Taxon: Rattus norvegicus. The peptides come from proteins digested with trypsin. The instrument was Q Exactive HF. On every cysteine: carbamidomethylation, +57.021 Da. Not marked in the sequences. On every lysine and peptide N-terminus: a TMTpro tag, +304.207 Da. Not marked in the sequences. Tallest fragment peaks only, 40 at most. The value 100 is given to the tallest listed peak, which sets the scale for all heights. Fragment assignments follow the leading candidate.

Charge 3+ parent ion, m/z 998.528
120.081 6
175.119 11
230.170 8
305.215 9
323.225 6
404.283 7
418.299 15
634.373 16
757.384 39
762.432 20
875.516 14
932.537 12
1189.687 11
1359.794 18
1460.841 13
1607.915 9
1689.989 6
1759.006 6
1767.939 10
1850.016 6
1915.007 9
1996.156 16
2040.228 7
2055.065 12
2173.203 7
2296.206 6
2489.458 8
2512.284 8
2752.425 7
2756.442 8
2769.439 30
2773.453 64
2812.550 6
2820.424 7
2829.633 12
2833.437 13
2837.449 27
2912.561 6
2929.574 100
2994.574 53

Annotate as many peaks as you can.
{"120.08": "imm(F)", "175.12": "y1", "305.22": "whole tag", "418.30": "b1", "634.37": "b3", "757.38": "y6", "762.43": "b4", "875.52": "b5", "932.54": "b6", "1189.69": "y7", "1359.79": "y9", "1460.84": "y10", "1607.92": "y11", "1767.94": "y12", "1915.01": "y13", "2055.07": "y15-CH4SO", "2173.20": "b14-CH4SO", "2296.21": "y17-CH4SO", "2512.28": "y19-CH4SO"}

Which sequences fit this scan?
ITDQIGM(ox)FCFTGLKPEQVER
Certainty: very high
Lower-ranked matches: none found

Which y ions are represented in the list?
y1, y6, y7, y9, y10, y11, y12 and y13.

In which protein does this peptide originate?
Aspartate aminotransferase, mitochondrial (Got2, P00507), residues 374 to 393.